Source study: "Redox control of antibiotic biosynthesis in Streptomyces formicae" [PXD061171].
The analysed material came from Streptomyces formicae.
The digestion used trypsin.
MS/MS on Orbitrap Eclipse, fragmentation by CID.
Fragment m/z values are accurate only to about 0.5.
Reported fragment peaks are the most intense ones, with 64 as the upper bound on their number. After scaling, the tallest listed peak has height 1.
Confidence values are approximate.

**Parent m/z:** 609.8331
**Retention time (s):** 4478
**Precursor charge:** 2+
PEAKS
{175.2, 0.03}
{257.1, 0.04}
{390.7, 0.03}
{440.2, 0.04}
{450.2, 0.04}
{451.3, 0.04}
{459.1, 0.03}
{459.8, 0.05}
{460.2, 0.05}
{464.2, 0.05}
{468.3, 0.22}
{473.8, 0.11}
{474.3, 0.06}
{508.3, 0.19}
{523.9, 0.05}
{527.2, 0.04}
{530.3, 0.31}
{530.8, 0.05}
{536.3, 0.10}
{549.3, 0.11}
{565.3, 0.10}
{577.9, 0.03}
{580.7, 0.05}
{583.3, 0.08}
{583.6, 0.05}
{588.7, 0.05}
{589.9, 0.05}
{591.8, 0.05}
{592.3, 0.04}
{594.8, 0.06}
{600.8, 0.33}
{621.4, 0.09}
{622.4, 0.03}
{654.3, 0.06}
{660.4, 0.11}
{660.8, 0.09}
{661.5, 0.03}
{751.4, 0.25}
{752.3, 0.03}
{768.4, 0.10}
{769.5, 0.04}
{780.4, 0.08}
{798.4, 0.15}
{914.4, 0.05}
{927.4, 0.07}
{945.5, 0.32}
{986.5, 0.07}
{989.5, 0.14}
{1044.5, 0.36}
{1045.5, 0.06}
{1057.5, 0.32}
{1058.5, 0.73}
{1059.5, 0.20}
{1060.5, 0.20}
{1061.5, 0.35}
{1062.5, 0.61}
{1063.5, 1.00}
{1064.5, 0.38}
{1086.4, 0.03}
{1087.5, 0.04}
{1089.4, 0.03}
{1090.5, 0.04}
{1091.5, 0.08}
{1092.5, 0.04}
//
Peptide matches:
* [+304.2071]-YWGSFVR (99%)
PTMs: a TMTpro tag on the N-terminus; Formula: C53[13C]7H84N12[15N]2O13; Calculated monoisotopic mass: 1217.6518 Da; Precursor error: -0.1 ppm; From protein: Carboxylic ester hydrolase (KY5_1019c, A0A291Q3G6); Organism: Streptomyces formicae; Observed mass: 1217.652 Da; Stretches of unproven order: none
Peak annotations: 175.2 y1, 257.1 y2-17, 440.2 a1, 468.3 b1, 508.3 y4, 565.3 y5, 600.8 precursor-18^2+, 654.3 b2, 751.4 y6, 752.3 y6 isotope, 780.4 b4-18, 798.4 b4, 927.4 b5-18, 945.5 b5, 1044.5 b6, 1045.5 b6 isotope